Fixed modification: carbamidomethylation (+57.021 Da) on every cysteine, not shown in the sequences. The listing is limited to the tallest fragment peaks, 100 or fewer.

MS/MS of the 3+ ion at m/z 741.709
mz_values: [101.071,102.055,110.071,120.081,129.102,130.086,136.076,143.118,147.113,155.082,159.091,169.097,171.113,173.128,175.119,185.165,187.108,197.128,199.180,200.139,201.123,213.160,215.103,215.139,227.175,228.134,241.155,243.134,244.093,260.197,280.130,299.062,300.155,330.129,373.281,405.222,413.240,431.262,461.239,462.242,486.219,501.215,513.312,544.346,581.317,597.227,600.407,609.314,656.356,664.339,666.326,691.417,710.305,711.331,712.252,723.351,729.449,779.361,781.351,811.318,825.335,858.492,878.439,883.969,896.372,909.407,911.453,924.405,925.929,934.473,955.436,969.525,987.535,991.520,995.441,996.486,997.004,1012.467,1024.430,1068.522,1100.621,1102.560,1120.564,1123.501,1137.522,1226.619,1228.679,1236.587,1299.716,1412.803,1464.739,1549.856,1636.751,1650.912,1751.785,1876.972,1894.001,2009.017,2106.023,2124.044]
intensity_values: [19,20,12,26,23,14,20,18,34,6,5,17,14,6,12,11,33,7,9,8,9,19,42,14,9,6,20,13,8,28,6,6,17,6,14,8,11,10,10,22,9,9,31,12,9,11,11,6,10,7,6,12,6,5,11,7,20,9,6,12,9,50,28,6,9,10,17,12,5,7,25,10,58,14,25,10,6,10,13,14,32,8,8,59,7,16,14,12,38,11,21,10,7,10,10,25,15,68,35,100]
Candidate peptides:
  VDDQDTHIAQLEEENLILK	very strong, 99%
Modified residues: none
Chemical formula: C95H155N25O36
Calculated mass: 2222.1067 Da
Backbone bonds with an ion: 16 of 18
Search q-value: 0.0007
Observed mass: 2222.105 Da
Matched peaks: {"147.113": "y1", "260.197": "y2", "373.281": "y3", "600.407": "y5", "729.449": "y6", "858.492": "y7", "987.535": "y8", "1100.621": "y9", "1228.679": "y10", "1299.716": "y11", "1412.803": "y12", "1549.856": "y13", "1650.912": "y14", "1894.001": "y16", "2009.017": "y17", "2124.044": "y18", "215.103": "b2", "330.129": "b3", "811.318": "b7", "924.405": "b8", "995.441": "b9", "1123.501": "b10", "1236.587": "b11", "925.929": "b16^2", "129.102": "y1-18", "130.086": "y1-17", "969.525": "y8-18", "1876.972": "y16-17", "2106.023": "y18-18", "187.108": "a2", "199.180": "int. LI-28", "200.139": "int. NL-28", "215.139": "int. LE-28", "227.175": "int. LI", "228.134": "int. NL", "243.134": "int. LE", "244.093": "int. DQ", "486.219": "int. EENL", "501.215": "int. LEEE", "101.071": "immonium Q", "102.055": "immonium E", "110.071": "immonium H"}

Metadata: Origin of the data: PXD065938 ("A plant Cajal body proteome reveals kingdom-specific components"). The biological material was derived from Nicotiana benthamiana. Sample details: material: leaf nuclear fractions and isolated Cajal bodies; extract: fluorescence-activated sorted nuclei and particles, crosslink reversed; method: label-free, Orbitrap Exploris 480, top20 HCD; pooled peak list. Digestion enzyme: trypsin. Fragment peaks have been charge-reduced to 1+ wherever their charge could be determined.